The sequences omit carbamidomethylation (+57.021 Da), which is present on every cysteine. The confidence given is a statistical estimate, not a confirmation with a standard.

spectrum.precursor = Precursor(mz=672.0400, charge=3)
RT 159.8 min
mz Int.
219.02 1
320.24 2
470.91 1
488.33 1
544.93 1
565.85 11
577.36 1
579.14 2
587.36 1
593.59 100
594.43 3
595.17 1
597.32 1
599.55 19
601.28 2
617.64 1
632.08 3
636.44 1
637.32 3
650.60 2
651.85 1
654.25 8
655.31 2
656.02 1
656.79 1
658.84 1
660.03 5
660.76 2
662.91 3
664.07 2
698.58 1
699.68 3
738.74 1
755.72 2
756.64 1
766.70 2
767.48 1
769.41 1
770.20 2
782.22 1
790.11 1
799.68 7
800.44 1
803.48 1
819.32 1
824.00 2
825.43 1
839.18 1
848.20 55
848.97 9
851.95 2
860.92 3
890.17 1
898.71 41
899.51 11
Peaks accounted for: y13++ 699.68; y15++ +SL 799.68; y16++ +P 848.20; y16+++ 565.85; y17++ +T 898.71; y17+++ 599.55; b3+ +SMT 320.24; b13++ 662.91; y17-H2O+++ 593.59; b13-H2O++ or b13-NH3++ 654.25
Likeliest peptide: SMTPSLASAVEHLLLIFGK, high
Mods: none
Precursor mass error: +0.6 ppm
Bond coverage: 5 of 18
Order taken from the database: S1-M2, S5-L6, A7-L13, L14-K19

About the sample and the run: The material is from Magallana gigas. Sample conditions: material: gill mitochondria; extract: phosphoprotein-enriched mitochondrial proteins. The proteins underwent trypsin digestion. The technique used to fragment the peptides was CID. The fragment scans are low resolution (about ±0.5 m/z).